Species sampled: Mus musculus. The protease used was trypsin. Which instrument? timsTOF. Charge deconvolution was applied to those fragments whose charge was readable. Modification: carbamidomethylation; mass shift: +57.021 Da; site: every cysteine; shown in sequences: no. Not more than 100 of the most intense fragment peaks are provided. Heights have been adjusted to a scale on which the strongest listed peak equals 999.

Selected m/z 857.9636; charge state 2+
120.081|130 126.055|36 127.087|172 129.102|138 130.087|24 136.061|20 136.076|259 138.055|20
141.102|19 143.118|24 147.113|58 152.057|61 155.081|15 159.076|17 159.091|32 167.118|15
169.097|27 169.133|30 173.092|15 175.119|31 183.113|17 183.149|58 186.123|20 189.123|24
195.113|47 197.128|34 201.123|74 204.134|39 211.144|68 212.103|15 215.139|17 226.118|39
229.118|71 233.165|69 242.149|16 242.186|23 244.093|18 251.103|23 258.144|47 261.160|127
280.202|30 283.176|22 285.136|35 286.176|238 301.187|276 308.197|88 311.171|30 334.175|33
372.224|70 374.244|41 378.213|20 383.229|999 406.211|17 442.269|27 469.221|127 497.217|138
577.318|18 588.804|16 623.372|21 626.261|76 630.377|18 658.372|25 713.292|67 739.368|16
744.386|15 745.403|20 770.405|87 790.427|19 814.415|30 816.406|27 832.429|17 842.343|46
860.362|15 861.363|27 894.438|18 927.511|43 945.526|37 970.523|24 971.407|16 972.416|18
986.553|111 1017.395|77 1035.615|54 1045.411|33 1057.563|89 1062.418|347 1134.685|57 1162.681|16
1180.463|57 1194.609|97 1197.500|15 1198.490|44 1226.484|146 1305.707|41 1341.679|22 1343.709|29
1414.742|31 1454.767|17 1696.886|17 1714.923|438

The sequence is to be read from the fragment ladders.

With a charge of 2+, the precursor at m/z 857.9636 amounts to 1713.913 Da as a neutral molecule.

y-ion series, C-terminus onward, starting at 19.018 (water plus a proton):
y1 147.113: +128.095 = K
y2 204.134: +57.021 = G
y3 301.187: +97.053 = P
y4 372.224: +71.037 = A
y ion 770.405: +398.181 = an unread stretch
y ion 970.523: +200.118 = a gap consistent with L/I + S, or T + V
y ion 1194.609: +224.086 = a gap consistent with H + S
y ion 1341.679: +147.070 = F
y ion 1454.767: +113.088 = L/I
MH+ - last y ion: 260.15 = a gap consistent with F + L/I

b fragments, read from the N-terminus, starting with one proton (1.007):
b2 261.160: +260.153 = a gap consistent with F + L/I
b3 374.244: +113.084 = L/I
b5 658.372: +284.128 = a gap consistent with F + H
b6 745.403: +87.031 = S
b7 832.429: +87.026 = S
b8 945.526: +113.097 = L/I
b ion 1343.709: +398.183 = an unread stretch
b ion 1414.742: +71.033 = A
The whole peptide (MH+ - H2O) lies 282.17 above the last b ion, matching an unread stretch

The complement of y 1194.609 lies 137.05 from b 658.372: H

Sequence with mass gaps: [260.153 Da]LFHSSL[398.183 Da]APGK. Any L could be I.

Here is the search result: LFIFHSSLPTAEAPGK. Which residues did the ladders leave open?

260.153 Da is LF, whose residues add up to 260.152.
398.183 Da is PTAE, whose residues add up to 398.180.
Whole peptide: calculated 1713.909 Da, measured 1713.913.

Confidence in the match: 99%
Assigned peaks: 120.081 (imm(F)); 129.102 (y1-18); 130.087 (y1-17); 147.113 (y1); 186.123 (y2-18); 204.134 (y2); 226.118 (int. APG); 233.165 (a2); 261.160 (b2); 283.176 (y3-18); 301.187 (y3); 372.224 (y4); 374.244 (b3); 383.229 (int. LPTA); 588.804 (y12-18^2); 630.377 (a5); 658.372 (b5); 745.403 (b6); 770.405 (y8); 832.429 (b7); 927.511 (b8-18); 945.526 (b8); 970.523 (y10); 1194.609 (y12); 1341.679 (y13); 1343.709 (b12); 1414.742 (b13); 1454.767 (y14); 1714.923 (parent)